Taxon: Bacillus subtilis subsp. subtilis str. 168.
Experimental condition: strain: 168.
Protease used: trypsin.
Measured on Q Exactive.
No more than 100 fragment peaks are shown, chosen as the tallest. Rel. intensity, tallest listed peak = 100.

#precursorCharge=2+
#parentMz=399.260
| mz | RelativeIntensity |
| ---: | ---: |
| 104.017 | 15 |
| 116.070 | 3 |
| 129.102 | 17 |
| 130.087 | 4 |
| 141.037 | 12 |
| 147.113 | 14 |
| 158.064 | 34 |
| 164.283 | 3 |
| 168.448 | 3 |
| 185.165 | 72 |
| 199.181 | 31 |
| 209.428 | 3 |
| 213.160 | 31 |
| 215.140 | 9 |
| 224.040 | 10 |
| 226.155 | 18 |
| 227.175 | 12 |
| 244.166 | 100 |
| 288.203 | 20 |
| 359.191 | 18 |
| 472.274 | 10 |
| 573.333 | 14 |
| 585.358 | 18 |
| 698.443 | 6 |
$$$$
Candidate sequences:
  VLLIDPK (prob. 0.99)
Modified residues: none | Calculated monoisotopic mass: 796.5058 Da | Protein's organism: Bacillus subtilis
Peak annotations: 147.113: y1, 244.166: y2, 359.191: y3, 472.274: y4, 585.358: y5, 698.443: y6, 213.160: b2, 129.102: y1-H2O, 130.087: y1-NH3, 226.155: y2-H2O, 185.165: a2, 199.181: internal-LL-CO, 227.175: internal-LL